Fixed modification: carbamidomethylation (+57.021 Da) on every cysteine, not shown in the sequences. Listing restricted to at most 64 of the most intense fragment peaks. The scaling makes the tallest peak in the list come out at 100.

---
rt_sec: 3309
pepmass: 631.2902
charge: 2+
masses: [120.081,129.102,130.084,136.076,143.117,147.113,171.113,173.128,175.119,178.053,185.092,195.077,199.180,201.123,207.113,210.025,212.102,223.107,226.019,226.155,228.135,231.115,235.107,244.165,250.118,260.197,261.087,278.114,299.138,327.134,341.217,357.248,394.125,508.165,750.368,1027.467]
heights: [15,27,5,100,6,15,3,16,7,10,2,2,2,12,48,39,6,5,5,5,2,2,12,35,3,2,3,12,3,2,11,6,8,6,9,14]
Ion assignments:
y1	147.11
y2	244.17
y3	357.25
y6	750.37
y8	1027.47
b2	235.11
y1-H2O	129.10
y1-NH3	130.08
y2-H2O	226.16
a2	207.11
int(YN-CO)	250.12
int(YN)	278.11
int(YY-CO)	299.14
int(YY)	327.13
int(YDD)	394.13
int(NYDD)	508.17
imm. Y	136.08
ID: AYYNYDDLPK (near certain, 99%)
Mods: none
Bonds covered: 5 of 9
Precursor neutral mass: 1260.566 Da
Cleavage: one end was not made by the enzyme
Residues whose order the peaks leave open: A1-Y2, Y3-N4, Y5-D7

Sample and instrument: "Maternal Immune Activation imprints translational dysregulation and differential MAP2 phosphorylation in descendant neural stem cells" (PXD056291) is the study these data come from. Sample origin: Mus musculus. Neural stem cells were derived from mouse fetuses of dams treated with Poly I:C (maternal immune stimulation) or saline. Cells were compared as undifferentiated NSCs and after 7 days of differentiation by proteomics and phosphoproteomics, to find protein and phosphorylation changes, notably in MAP proteins. Urea lysis, DTT/IAM, trypsin bead digestion, desalting and TiO2 phosphopeptide enrichment on AssayMAP Bravo; nanoLC (90 min gradient) on Q Exactive Plus, data-dependent HCD. Conditions of this sample: material: neural stem cell line from fetal forebrain. Enzyme: trypsin.